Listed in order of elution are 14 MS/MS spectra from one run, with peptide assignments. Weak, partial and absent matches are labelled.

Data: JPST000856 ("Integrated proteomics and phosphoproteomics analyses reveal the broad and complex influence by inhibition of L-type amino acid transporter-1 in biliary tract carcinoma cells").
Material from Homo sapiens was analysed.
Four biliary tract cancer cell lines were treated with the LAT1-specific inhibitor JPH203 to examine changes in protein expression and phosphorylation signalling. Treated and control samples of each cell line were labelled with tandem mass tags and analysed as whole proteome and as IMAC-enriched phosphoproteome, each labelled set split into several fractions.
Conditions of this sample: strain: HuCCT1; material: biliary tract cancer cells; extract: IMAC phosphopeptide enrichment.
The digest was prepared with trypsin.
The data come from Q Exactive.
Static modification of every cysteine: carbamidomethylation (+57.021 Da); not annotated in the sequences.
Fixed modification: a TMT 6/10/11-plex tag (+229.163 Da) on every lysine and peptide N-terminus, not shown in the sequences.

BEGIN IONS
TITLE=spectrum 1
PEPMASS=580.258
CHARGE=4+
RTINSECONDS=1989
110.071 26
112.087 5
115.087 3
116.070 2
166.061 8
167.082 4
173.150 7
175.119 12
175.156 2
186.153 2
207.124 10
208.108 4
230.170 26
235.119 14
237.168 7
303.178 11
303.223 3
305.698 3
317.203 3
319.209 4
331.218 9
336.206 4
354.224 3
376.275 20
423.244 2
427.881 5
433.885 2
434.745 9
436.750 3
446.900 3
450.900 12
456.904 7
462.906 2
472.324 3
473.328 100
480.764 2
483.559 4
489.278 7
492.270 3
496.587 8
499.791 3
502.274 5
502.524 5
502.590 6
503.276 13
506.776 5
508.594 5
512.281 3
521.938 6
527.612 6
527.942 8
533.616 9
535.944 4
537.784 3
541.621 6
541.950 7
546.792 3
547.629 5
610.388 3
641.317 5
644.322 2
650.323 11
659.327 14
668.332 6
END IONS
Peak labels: 110.071 is imm H, 112.087 is imm R-NH3, 207.124 is internal PH-CO, 230.170 is whole tag, 235.119 is internal PH, 237.168 is y2²⁺, 303.223 is a1, 305.698 is y3²⁺, 331.218 is b1, 336.206 is b4²⁺, 354.224 is y4²⁺, 376.275 is y1, 434.745 is b6-H3PO4²⁺, 473.328 is y2, 503.276 is b7-H3PO4²⁺, 546.792 is b8-H3PO4²⁺, 610.388 is y3
Best hit: TPSRQS(ph)HSSS(ph)S(ph)PHPK, less likely or TPSRQS(ph)HSS(ph)SS(ph)PHPK, less likely or TPSRQS(ph)HSS(ph)S(ph)SPHPK, less likely or TPSRQS(ph)HS(ph)SSS(ph)PHPK, less likely

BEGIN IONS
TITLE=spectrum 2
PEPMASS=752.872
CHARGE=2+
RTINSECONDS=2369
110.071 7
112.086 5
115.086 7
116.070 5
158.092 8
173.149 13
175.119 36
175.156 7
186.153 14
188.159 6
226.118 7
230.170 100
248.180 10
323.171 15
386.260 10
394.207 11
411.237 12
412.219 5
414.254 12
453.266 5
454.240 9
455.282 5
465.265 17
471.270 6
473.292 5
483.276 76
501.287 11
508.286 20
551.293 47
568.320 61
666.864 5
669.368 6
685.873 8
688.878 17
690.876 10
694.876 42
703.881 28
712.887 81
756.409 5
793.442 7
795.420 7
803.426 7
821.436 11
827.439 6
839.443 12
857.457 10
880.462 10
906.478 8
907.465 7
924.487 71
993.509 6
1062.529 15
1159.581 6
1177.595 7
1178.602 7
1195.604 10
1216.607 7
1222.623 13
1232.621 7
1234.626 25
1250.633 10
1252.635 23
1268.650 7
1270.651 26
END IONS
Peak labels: 112.086 is imm R-NH3, 158.092 is y1-NH3, 175.119 is y1, 230.170 is whole tag, 323.171 is internal PPQ, 386.260 is a2, 394.207 is internal PPQA, 414.254 is b2, 454.240 is y4-NH3, 471.270 is y4, 483.276 is b3-H3PO4, 551.293 is y5-NH3, 568.320 is y5, 669.368 is y6, 703.881 is prec-H3PO4²⁺, 827.439 is y8, 839.443 is b7-H3PO4, 906.478 is y9-H2O, 907.465 is y9-NH3, 924.487 is y9, 993.509 is y10-H3PO4
Best hit: PSS(ph)PGTTPPQAR, almost certain
Chemical formula: C58[13C]4H103N17[15N]O23P
Matched intensity: 50%
Residues the ladder does not order: P1-S2, G5-T6, P9-A11

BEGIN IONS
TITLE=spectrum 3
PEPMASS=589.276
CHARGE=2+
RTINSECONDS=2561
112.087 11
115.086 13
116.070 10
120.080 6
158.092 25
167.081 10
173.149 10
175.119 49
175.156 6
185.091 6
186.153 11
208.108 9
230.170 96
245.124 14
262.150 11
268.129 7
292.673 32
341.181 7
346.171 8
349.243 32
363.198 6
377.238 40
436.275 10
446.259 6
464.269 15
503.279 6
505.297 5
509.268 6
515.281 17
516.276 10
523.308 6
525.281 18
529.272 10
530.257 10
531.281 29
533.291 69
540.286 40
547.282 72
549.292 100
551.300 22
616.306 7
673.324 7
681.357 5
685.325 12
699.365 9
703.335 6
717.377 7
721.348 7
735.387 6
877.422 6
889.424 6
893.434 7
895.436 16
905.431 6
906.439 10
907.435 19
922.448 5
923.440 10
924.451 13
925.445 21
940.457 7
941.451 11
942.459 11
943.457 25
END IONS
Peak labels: 112.087 is imm R-NH3, 120.080 is imm F, 158.092 is y1-NH3, 167.081 is internal PS-H2O, 175.119 is y1, 185.091 is internal PS, 230.170 is whole tag, 245.124 is y2-NH3, 262.150 is y2, 346.171 is y3-NH3, 349.243 is a1, 363.198 is y3, 377.238 is b1, 436.275 is a2, 446.259 is b2-H2O, 464.269 is b2, 529.272 is y5-H2O, 530.257 is y5-NH3, 533.291 is b3-H3PO4, 540.286 is prec-H3PO4²⁺, 547.282 is y5, 616.306 is y6-H3PO4, 703.335 is y7-H3PO4, 717.377 is b5-H3PO4
Best hit: FSS(ph)PSTSR, highly likely
Chemical formula: C44[13C]4H78N12[15N]O19P
Matched intensity: 51%
Residues the ladder does not order: P4-S5

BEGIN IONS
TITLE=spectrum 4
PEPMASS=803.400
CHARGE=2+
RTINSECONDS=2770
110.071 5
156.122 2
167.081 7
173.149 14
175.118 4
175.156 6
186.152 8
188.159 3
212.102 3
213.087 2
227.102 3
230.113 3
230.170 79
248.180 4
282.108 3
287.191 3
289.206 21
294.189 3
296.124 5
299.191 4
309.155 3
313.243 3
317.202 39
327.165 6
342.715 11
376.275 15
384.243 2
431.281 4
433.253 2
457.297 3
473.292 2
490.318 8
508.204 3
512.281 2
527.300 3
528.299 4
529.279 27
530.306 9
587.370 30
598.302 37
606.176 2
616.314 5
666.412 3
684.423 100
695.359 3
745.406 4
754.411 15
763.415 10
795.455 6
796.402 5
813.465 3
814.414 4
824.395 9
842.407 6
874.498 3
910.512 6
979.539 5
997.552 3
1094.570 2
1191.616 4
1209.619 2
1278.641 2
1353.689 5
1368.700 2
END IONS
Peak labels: 212.102 is internal PN, 213.087 is internal PD, 227.102 is internal PE, 230.170 is whole tag, 289.206 is a1, 309.155 is internal PPN, 317.202 is b1, 376.275 is y1, 473.292 is y2-NH3, 490.318 is y2, 529.279 is b3, 587.370 is y3, 598.302 is b4-H3PO4, 606.176 is internal PDS(ph)PE, 666.412 is y4-H2O, 684.423 is y4, 695.359 is b5-H3PO4, 754.411 is prec-H3PO4²⁺, 795.455 is y5-H2O, 813.465 is y5, 824.395 is b6-H3PO4, 910.512 is y6, 979.539 is y7-H3PO4, 1094.570 is y8-H3PO4, 1191.616 is y9-H3PO4
Best hit: SPDS(ph)PEPPNK, almost certain
Chemical formula: C61[13C]8H111N14[15N]2O25P
Matched intensity: 71%
Residues the ladder does not order: P2-D3

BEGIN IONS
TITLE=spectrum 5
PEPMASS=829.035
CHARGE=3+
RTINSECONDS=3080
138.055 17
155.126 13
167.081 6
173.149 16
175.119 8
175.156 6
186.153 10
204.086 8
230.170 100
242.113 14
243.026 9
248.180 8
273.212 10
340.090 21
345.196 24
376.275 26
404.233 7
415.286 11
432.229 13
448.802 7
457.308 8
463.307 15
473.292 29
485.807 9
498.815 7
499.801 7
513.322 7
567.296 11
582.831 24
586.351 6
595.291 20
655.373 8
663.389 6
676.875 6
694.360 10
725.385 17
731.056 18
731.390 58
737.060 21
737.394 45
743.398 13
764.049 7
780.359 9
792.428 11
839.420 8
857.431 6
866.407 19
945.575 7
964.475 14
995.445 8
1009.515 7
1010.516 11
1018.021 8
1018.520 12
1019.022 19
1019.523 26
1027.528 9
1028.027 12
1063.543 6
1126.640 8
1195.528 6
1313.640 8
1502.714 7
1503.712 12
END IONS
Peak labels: 230.170 is whole tag, 273.212 is a1, 376.275 is y1, 448.802 is y3²⁺, 457.308 is b2, 513.322 is y4²⁺, 586.351 is b3, 655.373 is b4-H3PO4, 676.875 is y7-H3PO4²⁺
Best hit: ARES(ph)S(ph)DS(ph)EEEYKK, more likely than not

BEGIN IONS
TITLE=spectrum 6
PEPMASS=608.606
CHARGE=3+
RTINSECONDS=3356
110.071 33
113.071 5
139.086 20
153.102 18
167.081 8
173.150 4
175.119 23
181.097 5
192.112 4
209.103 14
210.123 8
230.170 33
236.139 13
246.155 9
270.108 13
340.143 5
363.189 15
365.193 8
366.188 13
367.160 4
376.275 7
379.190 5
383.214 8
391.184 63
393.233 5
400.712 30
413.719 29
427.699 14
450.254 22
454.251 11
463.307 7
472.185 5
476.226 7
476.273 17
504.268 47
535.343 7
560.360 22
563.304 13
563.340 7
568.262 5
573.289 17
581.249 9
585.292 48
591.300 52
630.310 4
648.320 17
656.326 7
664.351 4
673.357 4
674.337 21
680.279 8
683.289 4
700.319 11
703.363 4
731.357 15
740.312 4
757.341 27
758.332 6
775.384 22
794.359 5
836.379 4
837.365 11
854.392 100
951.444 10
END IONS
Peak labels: 110.071 is imm H, 175.119 is y1, 192.112 is y3²⁺, 230.170 is whole tag, 246.155 is y2, 270.108 is internal PGD, 340.143 is internal MAH, 366.188 is y3-NH3, 367.160 is internal PPGD, 383.214 is y3, 427.699 is y8²⁺, 454.251 is y4, 472.185 is internal PGDMA, 476.226 is y9²⁺, 568.262 is y5-NH3, 585.292 is y5, 673.357 is b4-H2O, 683.289 is y6-NH3, 700.319 is y6, 740.312 is y7-NH3, 757.341 is y7, 836.379 is y8-H2O, 837.365 is y8-NH3, 854.392 is y8, 951.444 is y9
Best hit: CLSTT(ph)PPGDMAHAR at M+1, more likely than not or CLS(ph)TTPPGDMAHAR at M+1, less likely or CLST(ph)TPPGDMAHAR at M+1, less likely

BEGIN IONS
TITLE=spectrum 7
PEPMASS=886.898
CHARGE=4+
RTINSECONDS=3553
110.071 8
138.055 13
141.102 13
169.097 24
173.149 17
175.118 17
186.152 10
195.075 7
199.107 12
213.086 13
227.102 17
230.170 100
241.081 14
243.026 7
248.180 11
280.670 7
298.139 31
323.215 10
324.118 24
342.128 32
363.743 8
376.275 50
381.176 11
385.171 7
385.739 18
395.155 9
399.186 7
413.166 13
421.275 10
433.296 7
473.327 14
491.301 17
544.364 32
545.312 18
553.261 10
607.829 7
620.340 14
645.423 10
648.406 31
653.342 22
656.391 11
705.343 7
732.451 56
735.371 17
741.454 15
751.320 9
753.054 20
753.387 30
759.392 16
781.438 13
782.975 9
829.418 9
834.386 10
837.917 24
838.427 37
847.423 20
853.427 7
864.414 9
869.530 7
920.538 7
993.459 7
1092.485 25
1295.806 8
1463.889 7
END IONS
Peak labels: 230.170 is whole tag, 280.670 is b3²⁺, 376.275 is y1, 385.739 is b5²⁺, 491.301 is y2, 607.829 is b9²⁺, 620.340 is y3, 656.391 is b4-NH3, 735.371 is y4, 864.414 is y5, 869.530 is b6, 993.459 is y6
Best hit: RSSLPVTEDEKEEES(ph)S(ph)EEEDEDK at M+1, highly likely
Chemical formula: C131[13C]12H232N31[15N]3O65P2
Matched intensity: 24%
Residues the ladder does not order: R1-S3, L4-P5, T7-D9, E10-E17

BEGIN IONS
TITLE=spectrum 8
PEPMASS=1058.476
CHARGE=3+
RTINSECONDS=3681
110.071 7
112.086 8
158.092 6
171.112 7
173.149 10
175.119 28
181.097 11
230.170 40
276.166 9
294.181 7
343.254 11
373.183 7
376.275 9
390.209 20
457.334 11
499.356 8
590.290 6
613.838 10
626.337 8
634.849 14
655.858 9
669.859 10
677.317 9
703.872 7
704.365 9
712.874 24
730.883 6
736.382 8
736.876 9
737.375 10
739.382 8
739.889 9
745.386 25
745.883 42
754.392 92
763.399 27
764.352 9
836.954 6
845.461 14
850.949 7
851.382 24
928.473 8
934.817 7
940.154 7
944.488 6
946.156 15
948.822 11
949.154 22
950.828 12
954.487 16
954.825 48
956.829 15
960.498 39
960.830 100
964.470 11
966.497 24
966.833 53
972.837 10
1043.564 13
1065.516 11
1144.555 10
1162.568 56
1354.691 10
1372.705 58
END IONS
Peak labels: 112.086 is imm R-NH3, 158.092 is y1-NH3, 175.119 is y1, 230.170 is whole tag, 276.166 is y2, 343.254 is b1, 373.183 is y3-NH3, 390.209 is y3, 499.356 is b2, 590.290 is y5, 634.849 is b9-H3PO4²⁺, 677.317 is y6, 764.352 is y7, 851.382 is y8, 964.470 is y9, 1043.564 is b7, 1065.516 is y10, 1144.555 is y11-H2O, 1162.568 is y11, 1354.691 is y13-H2O, 1372.705 is y13
Best hit: LREQGTES(ph)RSS(ph)T(ph)PLPTISSSAENTR, about even or LREQGTES(ph)RS(ph)ST(ph)PLPTISSSAENTR, less likely or LREQGTESRS(ph)S(ph)T(ph)PLPTISSSAENTR, less likely or LREQGT(ph)ESRSS(ph)T(ph)PLPTISSSAENTR, less likely

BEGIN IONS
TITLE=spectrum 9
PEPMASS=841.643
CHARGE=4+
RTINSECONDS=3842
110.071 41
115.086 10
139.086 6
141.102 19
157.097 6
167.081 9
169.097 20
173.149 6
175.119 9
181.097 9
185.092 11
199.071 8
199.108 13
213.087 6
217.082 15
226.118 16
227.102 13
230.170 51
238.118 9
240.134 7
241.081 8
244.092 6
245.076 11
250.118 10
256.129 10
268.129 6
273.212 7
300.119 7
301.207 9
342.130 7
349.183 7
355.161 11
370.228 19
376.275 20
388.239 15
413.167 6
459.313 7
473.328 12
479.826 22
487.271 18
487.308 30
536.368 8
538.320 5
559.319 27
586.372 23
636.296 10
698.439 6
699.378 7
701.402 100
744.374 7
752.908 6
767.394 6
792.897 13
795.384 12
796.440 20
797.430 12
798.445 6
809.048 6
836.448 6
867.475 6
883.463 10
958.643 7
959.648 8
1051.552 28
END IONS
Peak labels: 175.119 is y1, 230.170 is whole tag, 238.118 is internal SPA-H2O, 256.129 is internal SPA, 273.212 is a1, 300.119 is internal DPS, 301.207 is b1, 349.183 is y3, 355.161 is internal PQE, 370.228 is b2-H2O, 388.239 is b2, 459.313 is a3, 487.308 is b3, 559.319 is y5, 586.372 is b4, 699.378 is y7-H3PO4, 701.402 is b5, 867.475 is b7-H2O, 883.463 is y9-H3PO4, 1051.552 is y11-H3PO4
Best hit: ASVVDPSTESSPAPQEGSEQPASPAS(ph)PLSSR at M+2, highly likely
Chemical formula: C134[13C]4H223N37[15N]O57P
Matched intensity: 45%
Residues the ladder does not order: P6-S26, P27-L28

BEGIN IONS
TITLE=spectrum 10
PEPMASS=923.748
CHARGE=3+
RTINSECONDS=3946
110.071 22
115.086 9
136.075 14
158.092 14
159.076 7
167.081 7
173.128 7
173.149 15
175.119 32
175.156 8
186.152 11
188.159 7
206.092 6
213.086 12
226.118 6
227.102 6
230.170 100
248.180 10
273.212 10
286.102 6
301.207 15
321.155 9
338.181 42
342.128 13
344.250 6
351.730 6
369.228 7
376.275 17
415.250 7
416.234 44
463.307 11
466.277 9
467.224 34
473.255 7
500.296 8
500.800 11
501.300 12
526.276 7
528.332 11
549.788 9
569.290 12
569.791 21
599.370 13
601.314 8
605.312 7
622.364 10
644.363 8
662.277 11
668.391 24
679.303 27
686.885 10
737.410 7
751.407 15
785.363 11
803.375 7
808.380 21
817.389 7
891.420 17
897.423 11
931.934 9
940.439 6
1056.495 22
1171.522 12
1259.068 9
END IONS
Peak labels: 136.075 is imm Y, 158.092 is y1-NH3, 175.119 is y1, 230.170 is whole tag, 273.212 is a1, 301.207 is b1, 321.155 is y2-NH3, 338.181 is y2, 342.128 is internal PDE, 416.234 is b2, 467.224 is y3, 473.255 is b3, 601.314 is b4, 662.277 is y5-NH3, 679.303 is y5, 785.363 is b6-H3PO4, 808.380 is b11-H3PO4²⁺, 940.439 is b13-H3PO4²⁺, 1056.495 is y8, 1171.522 is y9
Best hit: ADGQS(ph)DENKDDYTIPDEYR, almost certain
Chemical formula: C108[13C]8H176N27[15N]2O47P
Matched intensity: 50%
Residues the ladder does not order: S5-D10, Y12-I14, P15-D16

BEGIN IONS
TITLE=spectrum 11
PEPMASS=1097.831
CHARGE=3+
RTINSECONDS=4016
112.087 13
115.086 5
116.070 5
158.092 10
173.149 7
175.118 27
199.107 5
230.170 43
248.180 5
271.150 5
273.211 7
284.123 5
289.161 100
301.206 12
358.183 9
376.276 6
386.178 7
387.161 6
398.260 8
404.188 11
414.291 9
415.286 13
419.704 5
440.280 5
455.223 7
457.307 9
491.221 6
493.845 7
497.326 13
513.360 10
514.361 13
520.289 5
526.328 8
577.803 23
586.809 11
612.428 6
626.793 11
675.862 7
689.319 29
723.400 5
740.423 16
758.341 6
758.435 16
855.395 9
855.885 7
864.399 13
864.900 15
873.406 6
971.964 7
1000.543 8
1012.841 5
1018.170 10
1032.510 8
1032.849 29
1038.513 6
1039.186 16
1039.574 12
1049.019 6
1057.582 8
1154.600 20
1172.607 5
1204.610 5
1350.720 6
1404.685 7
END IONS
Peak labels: 112.087 is imm R-NH3, 158.092 is y1-NH3, 175.118 is y1, 199.107 is internal PT, 230.170 is whole tag, 271.150 is y3-H2O, 273.211 is a1, 289.161 is y3, 301.206 is b1, 386.178 is y4-H2O, 387.161 is y4-NH3, 404.188 is y4, 440.280 is b2-NH3, 457.307 is b2, 491.221 is y5, 520.289 is b8-H2O²⁺, 526.328 is b3-H2O, 577.803 is b9-H2O²⁺, 586.809 is b9²⁺, 689.319 is y7, 740.423 is b5-H2O, 758.341 is y8-H2O, 758.435 is b5, 864.399 is y18-H3PO4²⁺, 864.900 is y18-H3PO4²⁺ 13C, 1039.574 is b8-H2O, 1057.582 is b8, 1154.600 is b9-H2O, 1172.607 is b9
Best hit: ARSVDALDDLT(ph)PPS(ph)TAESGSRSPTSN(deam)GGR, highly likely
Chemical formula: C124[13C]4H214N39[15N]O57P2
Matched intensity: 61%
Residues the ladder does not order: S3-D5, A6-D8, L10-S22, P23-T24

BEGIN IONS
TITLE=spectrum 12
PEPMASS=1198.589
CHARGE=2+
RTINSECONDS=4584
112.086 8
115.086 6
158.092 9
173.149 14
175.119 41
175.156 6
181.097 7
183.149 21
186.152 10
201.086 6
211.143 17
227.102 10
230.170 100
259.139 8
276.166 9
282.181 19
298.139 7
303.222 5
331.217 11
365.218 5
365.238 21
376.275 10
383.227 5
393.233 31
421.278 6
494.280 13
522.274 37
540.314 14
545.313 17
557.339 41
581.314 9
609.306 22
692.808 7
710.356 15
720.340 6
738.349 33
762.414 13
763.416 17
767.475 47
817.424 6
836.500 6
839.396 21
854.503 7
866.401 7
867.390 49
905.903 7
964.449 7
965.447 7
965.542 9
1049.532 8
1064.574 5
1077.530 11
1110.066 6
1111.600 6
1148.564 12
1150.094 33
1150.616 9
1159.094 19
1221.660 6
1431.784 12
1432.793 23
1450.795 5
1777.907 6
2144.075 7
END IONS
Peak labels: 112.086 is imm R-NH3, 158.092 is y1-NH3, 175.119 is y1, 230.170 is whole tag, 259.139 is y2-NH3, 276.166 is y2, 282.181 is internal PLA, 365.238 is a1, 383.227 is internal PLAT, 393.233 is b1, 421.278 is internal PLPL, 494.280 is a2, 522.274 is b2, 540.314 is y5-NH3, 557.339 is y5, 581.314 is a3, 609.306 is b3, 720.340 is b4-NH3, 767.475 is y7, 836.500 is y8-H3PO4, 866.401 is b5, 965.542 is y9-H3PO4, 1150.616 is y11-H3PO4, 1221.660 is y12-H3PO4, 1431.784 is y14-H3PO4, 1432.793 is y14-H3PO4 13C
Best hit: YESQEPLAGQES(ph)PLPLATR at M+1, highly likely
Chemical formula: C99[13C]4H165N25[15N]O37P
Matched intensity: 53%
Residues the ladder does not order: Q4-E5, P6-S12, P13-L14, P15-A17

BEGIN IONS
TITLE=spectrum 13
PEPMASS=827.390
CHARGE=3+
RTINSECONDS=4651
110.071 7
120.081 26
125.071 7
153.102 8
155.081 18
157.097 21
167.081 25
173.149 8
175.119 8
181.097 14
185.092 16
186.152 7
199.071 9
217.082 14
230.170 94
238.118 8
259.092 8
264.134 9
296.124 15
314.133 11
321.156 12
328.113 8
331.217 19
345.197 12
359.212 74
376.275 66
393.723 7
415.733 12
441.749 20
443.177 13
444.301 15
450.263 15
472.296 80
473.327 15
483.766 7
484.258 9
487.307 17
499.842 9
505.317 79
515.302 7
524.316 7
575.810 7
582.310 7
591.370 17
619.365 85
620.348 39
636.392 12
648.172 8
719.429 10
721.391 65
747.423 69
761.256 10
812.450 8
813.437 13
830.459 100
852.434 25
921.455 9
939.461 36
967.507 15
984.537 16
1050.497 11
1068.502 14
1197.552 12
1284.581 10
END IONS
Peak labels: 120.081 is imm F, 155.081 is internal GP, 199.071 is internal ES-H2O, 217.082 is internal ES, 230.170 is whole tag, 259.092 is internal EE, 331.217 is a1, 359.212 is b1, 376.275 is y1, 444.301 is a2, 472.296 is b2, 487.307 is y2-H2O, 505.317 is y2, 591.370 is a3, 619.365 is b3, 620.348 is y3, 719.429 is a4, 721.391 is y4, 747.423 is b4, 830.459 is b5-H2O, 852.434 is y5, 921.455 is y6-H2O, 939.461 is y6, 1050.497 is y7-H2O, 1068.502 is y7, 1197.552 is y8
Best hit: ELFQTP(ox)GPS(ph)EESMTDEK at M+1, about even or ELFQTPGP(ox)S(ph)EESMTDEK at M+1, about even or ELFQT(ph)PGPSEESM(ox)TDEK at M+1, less likely

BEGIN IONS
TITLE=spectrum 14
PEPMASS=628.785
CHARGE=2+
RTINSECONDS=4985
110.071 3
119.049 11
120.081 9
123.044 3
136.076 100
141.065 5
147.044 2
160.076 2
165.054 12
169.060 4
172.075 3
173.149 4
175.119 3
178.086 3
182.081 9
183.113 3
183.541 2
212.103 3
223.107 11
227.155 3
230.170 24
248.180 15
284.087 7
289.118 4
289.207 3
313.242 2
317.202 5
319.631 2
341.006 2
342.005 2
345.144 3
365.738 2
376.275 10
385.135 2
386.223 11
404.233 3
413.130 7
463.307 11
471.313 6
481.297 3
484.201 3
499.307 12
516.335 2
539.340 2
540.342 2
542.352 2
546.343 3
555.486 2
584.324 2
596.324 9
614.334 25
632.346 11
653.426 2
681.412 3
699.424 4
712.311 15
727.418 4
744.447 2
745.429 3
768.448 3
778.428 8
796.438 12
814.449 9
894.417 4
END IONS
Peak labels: 136.076 is imm Y, 182.081 is y1, 230.170 is whole tag, 289.207 is a1, 317.202 is b1, 345.144 is y2, 386.223 is b2-H3PO4, 484.201 is b2, 499.307 is b3-H3PO4, 614.334 is b4-H3PO4, 712.311 is b4, 727.418 is b5-H3PO4, 814.449 is b6-H3PO4, 894.417 is b6-H2O
Best hit: SS(ph)LDLSYY, highly likely
Chemical formula: C51[13C]4H83N9[15N]O21P
Matched intensity: 49%
Residues the ladder does not order: L3-D4, L5-S6